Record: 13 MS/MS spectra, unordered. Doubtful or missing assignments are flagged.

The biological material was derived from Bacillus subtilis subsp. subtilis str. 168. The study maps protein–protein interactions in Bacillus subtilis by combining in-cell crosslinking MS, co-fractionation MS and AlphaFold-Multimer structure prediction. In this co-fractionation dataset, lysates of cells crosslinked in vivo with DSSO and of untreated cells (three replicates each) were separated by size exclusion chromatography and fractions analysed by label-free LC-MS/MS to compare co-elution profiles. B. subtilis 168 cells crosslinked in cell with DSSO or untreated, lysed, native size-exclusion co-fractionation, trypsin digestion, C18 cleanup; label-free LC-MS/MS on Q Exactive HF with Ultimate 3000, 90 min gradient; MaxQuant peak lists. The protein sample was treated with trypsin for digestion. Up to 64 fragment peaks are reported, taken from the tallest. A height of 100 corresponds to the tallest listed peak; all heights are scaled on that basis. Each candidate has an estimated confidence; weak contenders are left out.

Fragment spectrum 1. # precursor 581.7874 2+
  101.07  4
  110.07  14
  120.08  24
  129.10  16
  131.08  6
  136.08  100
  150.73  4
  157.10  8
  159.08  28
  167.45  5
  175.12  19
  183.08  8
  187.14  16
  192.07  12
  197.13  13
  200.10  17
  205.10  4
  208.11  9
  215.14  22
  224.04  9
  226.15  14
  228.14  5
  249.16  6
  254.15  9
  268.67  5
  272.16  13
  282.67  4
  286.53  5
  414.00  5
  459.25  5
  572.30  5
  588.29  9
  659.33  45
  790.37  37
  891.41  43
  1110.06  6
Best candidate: TGLTMAEHFR
P(correct): 99%
Theoretical neutral mass: 1161.5601 Da
Order not fixed by the main ion series: T1-G2, H8-F9
Fragment matches:
659.33 y5
891.41 y7
790.37 y6
159.08 b2
120.08 immonium F
215.14 LT internal
175.12 y1
187.14 LT-CO internal
110.07 immonium H
272.16 b3
197.13 LT-H2O internal
254.15 b3-H2O
588.29 y4
131.08 a2
459.25 y3

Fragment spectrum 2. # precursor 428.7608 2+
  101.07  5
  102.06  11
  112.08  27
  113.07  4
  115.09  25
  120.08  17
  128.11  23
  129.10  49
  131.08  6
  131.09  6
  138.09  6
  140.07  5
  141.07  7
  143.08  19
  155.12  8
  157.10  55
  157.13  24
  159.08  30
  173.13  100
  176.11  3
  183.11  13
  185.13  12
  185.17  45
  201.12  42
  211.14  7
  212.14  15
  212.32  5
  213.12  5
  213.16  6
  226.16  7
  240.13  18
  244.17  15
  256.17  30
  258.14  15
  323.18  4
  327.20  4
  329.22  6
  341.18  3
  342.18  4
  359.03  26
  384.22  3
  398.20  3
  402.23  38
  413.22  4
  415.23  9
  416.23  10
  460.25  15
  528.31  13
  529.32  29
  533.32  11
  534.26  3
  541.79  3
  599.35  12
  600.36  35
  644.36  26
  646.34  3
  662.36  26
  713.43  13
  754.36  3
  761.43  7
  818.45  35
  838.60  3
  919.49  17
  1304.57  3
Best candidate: AALAIGNPK picked at isotope +2
P(correct): 85%
Other candidates: something unlisted [15%]
Theoretical neutral mass: 853.5022 Da
Order not fixed by the main ion series: G6-N7, P8-K9
Fragment matches:
129.10 y1-H2O
600.36 y6 13C
256.17 b3
529.32 y5 13C
115.09 a2
143.08 b2
244.17 y2
528.31 y5
599.35 y6
415.23 y4
226.16 y2-H2O
327.20 b4
398.20 y4-NH3
341.18 y3-NH3

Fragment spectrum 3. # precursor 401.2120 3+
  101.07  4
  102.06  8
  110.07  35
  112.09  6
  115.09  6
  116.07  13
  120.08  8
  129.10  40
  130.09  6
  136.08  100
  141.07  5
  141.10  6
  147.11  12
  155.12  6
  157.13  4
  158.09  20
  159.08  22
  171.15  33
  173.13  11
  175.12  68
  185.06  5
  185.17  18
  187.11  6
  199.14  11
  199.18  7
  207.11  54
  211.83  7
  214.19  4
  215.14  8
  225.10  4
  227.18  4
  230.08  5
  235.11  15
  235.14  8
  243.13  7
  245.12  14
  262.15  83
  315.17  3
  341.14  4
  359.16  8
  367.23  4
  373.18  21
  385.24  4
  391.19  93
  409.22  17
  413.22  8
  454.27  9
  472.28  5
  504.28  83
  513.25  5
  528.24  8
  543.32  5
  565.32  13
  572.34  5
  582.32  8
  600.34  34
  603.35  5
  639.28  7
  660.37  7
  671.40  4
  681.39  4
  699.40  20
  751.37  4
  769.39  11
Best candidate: AYVVLQN(+0.98)HEK
P(correct): 50%
Other candidates: something unlisted [50%]
Fragment matches:
136.08 immonium Y
207.11 y3++
129.10 y1-H2O
110.07 immonium H
235.11 b2
147.11 y1
769.39 y6
413.22 y3
528.24 y4
102.06 immonium E
639.28 y5-NH3
130.09 y1-NH3
751.37 y6-H2O
101.07 immonium Q

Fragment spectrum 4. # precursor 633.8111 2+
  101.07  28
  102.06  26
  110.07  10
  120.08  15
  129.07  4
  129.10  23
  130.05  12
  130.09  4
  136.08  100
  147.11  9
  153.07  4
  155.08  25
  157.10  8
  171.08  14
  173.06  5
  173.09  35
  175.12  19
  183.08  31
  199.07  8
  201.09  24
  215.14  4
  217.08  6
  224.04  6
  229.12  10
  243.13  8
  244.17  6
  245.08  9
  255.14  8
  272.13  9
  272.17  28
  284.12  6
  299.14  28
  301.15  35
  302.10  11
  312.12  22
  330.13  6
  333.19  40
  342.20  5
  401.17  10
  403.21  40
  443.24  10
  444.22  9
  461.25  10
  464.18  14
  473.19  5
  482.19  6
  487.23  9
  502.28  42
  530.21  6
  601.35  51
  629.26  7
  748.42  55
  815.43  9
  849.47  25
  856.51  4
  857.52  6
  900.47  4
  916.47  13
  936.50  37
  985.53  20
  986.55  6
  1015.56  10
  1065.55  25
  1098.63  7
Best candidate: EAESTFVVMPR picked at isotope +1
P(correct): 90%
Theoretical neutral mass: 1264.6122 Da
Order not fixed by the main ion series: E1-A2
Fragment matches:
748.42 y6
601.35 y5
502.28 y4
403.21 y3
936.50 y8
173.09 a2
183.08 b2-H2O
272.17 y2
102.06 a1
849.47 y7
1065.55 y9
201.09 b2
312.12 b3-H2O
175.12 y1
120.08 immonium F
199.07 ES-H2O internal
255.14 y2-NH3
217.08 ES internal
330.13 b3

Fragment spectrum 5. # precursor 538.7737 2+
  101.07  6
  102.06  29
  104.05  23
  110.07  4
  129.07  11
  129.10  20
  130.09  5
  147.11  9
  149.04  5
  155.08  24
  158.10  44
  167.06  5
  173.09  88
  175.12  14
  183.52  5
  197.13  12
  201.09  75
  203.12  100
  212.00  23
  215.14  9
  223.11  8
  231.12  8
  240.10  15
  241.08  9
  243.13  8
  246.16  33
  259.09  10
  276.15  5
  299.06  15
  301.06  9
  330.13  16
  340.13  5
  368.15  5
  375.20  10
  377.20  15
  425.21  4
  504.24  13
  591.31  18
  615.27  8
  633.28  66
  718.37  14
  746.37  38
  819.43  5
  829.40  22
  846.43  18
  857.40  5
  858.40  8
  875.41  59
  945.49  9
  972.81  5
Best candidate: MVQNNLTEK
P(correct): 95%
Theoretical neutral mass: 1075.5332 Da
Order not fixed by the main ion series: M1-V2, N4-L6
Fragment matches:
203.12 a2
102.06 immonium E
104.05 immonium M
829.40 y7-NH3
129.10 y1-H2O
846.43 y7
377.20 y3
718.37 y6
147.11 y1
231.12 b2
101.07 immonium Q
130.09 y1-NH3
276.15 y2

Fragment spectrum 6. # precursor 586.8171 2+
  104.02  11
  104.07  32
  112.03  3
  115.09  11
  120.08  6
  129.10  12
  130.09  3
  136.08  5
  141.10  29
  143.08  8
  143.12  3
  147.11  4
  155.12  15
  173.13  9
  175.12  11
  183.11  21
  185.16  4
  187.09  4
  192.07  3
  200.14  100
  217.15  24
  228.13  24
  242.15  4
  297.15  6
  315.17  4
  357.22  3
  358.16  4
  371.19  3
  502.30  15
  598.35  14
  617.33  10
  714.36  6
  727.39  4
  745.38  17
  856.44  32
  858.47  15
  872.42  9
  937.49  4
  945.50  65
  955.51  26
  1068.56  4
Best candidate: NISLQDAIE(+14.02)R
P(correct): 85%
Other candidates: something unlisted [15%]
Theoretical neutral mass: 1171.6197 Da
Order not fixed by the main ion series: N1-I2, A7-E9
Fragment matches:
200.14 a2
945.50 y8
228.13 b2
745.38 y6
858.47 y7
502.30 y4
175.12 y1
617.33 y5
297.15 b3-H2O
242.15 LQ internal
315.17 b3

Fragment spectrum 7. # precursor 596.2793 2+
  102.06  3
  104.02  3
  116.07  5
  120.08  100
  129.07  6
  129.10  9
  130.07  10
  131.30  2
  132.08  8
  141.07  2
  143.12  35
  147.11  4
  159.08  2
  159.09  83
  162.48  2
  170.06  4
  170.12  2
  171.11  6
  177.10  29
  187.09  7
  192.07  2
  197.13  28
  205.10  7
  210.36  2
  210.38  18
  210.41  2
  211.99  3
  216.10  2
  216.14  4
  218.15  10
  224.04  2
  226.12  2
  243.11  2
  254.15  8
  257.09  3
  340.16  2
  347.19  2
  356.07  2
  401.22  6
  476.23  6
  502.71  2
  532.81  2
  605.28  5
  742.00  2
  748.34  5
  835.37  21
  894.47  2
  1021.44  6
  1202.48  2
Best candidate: GLWSE(+14.02)EEEAK
P(correct): 90%
Theoretical neutral mass: 1190.5455 Da
Order not fixed by the main ion series: G1-L2
Fragment matches:
159.09 immonium W
143.12 a2
835.37 y7
218.15 y2
129.10 y1-H2O
171.11 b2
1021.44 y8
476.23 y4
748.34 y6
605.28 y5
147.11 y1
102.06 immonium E
347.19 y3
502.71 y8-NH3++

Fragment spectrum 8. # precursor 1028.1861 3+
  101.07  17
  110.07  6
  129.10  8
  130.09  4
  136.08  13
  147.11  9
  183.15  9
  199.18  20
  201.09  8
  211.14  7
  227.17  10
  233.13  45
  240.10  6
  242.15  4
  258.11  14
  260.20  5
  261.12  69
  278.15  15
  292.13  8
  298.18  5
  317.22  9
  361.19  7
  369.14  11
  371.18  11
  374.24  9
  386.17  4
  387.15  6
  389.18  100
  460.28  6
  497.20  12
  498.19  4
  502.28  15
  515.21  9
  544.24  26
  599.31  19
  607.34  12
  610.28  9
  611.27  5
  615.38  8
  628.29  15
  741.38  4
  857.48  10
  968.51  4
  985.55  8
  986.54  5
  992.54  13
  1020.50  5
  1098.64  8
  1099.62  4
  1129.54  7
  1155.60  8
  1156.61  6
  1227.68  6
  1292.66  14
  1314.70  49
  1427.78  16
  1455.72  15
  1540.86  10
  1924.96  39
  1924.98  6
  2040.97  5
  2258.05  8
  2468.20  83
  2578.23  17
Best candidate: IIPYQPLSMDPAAMVYHYGQTVFE(+14.02)GLK
P(correct): 90%
Theoretical neutral mass: 3081.5344 Da
Order not fixed by the main ion series: P3-Q5, P6-L7, S8-M9, P11-V15, G19-V22
Fragment matches:
389.18 PYQ internal
2468.20 y22
1924.96 y17
544.24 PLSMD internal
199.18 a2
2578.23 y23-H2O
101.07 immonium Q
1455.72 y12
1292.66 y11
136.08 immonium Y
992.54 y9
607.34 y5
371.18 PAAM internal
227.17 b2
147.11 y1
317.22 y3
1155.60 y10
129.10 y1-H2O
2258.05 y20
1129.54 y20++
110.07 immonium H
460.28 y4
298.18 PLS internal
260.20 y2
1020.50 y18++
130.09 y1-NH3

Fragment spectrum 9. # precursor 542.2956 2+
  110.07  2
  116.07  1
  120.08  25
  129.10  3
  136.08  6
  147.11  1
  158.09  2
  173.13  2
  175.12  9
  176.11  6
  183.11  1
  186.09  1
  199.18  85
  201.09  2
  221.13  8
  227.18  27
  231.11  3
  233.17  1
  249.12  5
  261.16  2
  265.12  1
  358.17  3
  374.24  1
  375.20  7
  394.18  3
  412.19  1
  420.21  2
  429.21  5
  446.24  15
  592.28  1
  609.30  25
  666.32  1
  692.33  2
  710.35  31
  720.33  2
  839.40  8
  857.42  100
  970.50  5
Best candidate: LIFTYAGE(+14.02)R
P(correct): 90%
Theoretical neutral mass: 1082.5760 Da
Order not fixed by the main ion series: G7-E8
Fragment matches:
857.42 y7
199.18 a2
710.35 y6
227.18 b2
609.30 y5
120.08 immonium F
446.24 y4
175.12 y1
839.40 y7-H2O
221.13 FT-CO internal
375.20 y3
136.08 immonium Y
249.12 FT internal
970.50 y8
429.21 y7++
358.17 y3-NH3
394.18 FTY-H2O internal
231.11 FT-H2O internal
420.21 y7-H2O++
158.09 y1-NH3
261.16 IF internal
201.09 GE(+14.02) internal
233.17 IF-CO internal
412.19 FTY internal
374.24 b3
592.28 y5-NH3
265.12 TY internal

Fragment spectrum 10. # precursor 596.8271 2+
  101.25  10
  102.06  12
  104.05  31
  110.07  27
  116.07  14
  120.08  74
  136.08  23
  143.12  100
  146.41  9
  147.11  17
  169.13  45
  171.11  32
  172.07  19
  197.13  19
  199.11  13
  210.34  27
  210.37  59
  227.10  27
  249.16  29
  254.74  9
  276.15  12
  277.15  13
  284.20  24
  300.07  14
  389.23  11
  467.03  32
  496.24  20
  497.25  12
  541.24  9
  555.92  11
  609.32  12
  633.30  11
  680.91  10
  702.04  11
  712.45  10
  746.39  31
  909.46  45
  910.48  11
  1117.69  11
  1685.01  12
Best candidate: unassigned

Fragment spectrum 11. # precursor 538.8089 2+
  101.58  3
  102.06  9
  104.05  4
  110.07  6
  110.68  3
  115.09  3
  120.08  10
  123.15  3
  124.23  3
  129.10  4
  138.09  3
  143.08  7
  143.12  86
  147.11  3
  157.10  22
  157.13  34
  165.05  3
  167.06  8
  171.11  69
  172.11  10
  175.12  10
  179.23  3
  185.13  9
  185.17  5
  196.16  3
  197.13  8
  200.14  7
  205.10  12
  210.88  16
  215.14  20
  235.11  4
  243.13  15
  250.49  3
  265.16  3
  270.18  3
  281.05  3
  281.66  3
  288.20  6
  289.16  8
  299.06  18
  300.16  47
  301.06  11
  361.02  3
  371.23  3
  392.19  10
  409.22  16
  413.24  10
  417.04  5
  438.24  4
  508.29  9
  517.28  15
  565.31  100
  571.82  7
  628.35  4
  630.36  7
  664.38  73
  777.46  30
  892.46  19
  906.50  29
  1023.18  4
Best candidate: GLELVGVGYR(+14.02)
P(correct): 70%
Other candidates: something unlisted [30%]
Fragment matches:
565.31 y5
143.12 a2
664.38 y6
171.11 b2
300.16 b3
777.46 y7
906.50 y8
157.10 VG internal
215.14 LE-CO internal
409.22 y3
243.13 LE internal
413.24 b4
392.19 y3-NH3
172.11 y1-NH3
508.29 y4
102.06 immonium E
129.10 VG-CO internal
270.18 LVG internal

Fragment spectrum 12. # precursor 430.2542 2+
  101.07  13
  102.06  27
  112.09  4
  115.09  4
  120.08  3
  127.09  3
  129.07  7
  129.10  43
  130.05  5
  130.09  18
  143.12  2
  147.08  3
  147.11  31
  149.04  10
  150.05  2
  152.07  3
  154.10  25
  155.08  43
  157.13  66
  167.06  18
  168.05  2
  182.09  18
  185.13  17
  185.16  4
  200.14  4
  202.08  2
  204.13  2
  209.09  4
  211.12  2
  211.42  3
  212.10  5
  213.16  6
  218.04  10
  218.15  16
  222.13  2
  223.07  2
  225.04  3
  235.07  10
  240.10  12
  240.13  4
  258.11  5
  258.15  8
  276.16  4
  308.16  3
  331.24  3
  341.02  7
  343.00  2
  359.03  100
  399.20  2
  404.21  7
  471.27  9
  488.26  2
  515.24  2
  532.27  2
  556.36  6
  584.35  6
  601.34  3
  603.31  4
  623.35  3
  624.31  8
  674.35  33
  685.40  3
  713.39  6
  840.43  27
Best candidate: QKAKQEK
P(correct): 30%
Other candidates: NLSRLEK [10%]; RLSNLEK [5%]; something unlisted [55%]
Another sequence also explains some of the peaks.
Fragment matches for the leading candidate:
129.10 y1-H2O
147.11 y1
102.06 immonium E
130.09 y1-NH3
101.07 a1
258.15 y2-H2O
404.21 y3
584.35 b5
556.36 a5
713.39 b6
240.13 b2-NH3
276.16 y2
685.40 a6

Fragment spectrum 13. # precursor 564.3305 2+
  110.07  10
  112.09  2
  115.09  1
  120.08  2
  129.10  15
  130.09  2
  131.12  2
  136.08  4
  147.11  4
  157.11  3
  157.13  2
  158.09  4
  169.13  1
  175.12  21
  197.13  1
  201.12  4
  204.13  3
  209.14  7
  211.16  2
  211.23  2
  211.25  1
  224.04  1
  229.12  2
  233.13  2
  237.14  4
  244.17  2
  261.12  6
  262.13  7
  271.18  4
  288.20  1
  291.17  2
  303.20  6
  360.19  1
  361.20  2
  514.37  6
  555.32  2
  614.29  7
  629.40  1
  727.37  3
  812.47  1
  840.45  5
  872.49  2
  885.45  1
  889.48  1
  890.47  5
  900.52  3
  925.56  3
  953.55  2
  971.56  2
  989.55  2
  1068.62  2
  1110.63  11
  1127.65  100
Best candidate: RVNQ(+0.98)DLIIR
P(correct): 65%
Other candidates: RVN(+0.98)QDLIIR [35%]
The peaks do not settle the modification site.
Fragment matches for the leading candidate:
1127.65 parent
175.12 y1
614.29 b5
514.37 y4
840.45 b7
271.18 y2-NH3
158.09 y1-NH3
727.37 b6
157.11 y1-H2O
872.49 y7
953.55 b8
971.56 y8
112.09 immonium R-NH3
555.32 parent-H2O++
288.20 y2
629.40 y5
812.47 a7